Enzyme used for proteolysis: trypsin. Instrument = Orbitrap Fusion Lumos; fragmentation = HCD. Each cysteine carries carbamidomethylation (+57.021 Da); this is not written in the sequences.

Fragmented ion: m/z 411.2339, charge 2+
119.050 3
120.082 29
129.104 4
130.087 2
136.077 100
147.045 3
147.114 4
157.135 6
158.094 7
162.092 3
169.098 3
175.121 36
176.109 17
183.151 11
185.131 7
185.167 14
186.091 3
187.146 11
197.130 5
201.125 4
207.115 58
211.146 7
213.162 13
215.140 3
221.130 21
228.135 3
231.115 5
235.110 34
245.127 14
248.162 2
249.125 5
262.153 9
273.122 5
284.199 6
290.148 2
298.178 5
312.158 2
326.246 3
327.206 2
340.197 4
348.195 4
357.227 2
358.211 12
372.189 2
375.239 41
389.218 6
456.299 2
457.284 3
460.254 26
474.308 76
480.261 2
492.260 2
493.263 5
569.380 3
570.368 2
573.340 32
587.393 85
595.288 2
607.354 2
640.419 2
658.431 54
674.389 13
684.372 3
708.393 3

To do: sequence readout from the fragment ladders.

Precursor at m/z 411.2339 and 2+, hence neutral mass 820.453 Da.

y ladder as read from the C-terminus, with water plus a proton (19.018) as the base:
y1 175.121: +156.103 = R
y2 290.148: +115.027 = D
y3 389.218: +99.070 = V
y4 460.254: +71.036 = A
y5 573.340: +113.086 = L/I
y6 674.389: +101.049 = T
Subtracting the last y ion from MH+: 147.07 = F

The matching sequence is FTIAVDR, which has a calculated mass of 820.444 Da. Note that the steps do not separate L from I.

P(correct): 99%
Fragment assignments: {"imm. F": 120.082, "y1-NH3": 158.094, "y1": 175.121, "a2": 221.130, "b2-H2O": 231.115, "b2": 249.125, "y2-NH3": 273.122, "int. IAV": 284.199, "y2": 290.148, "y3-NH3": 372.189, "y3": 389.218, "y4": 460.254, "y5": 573.340, "y6": 674.389}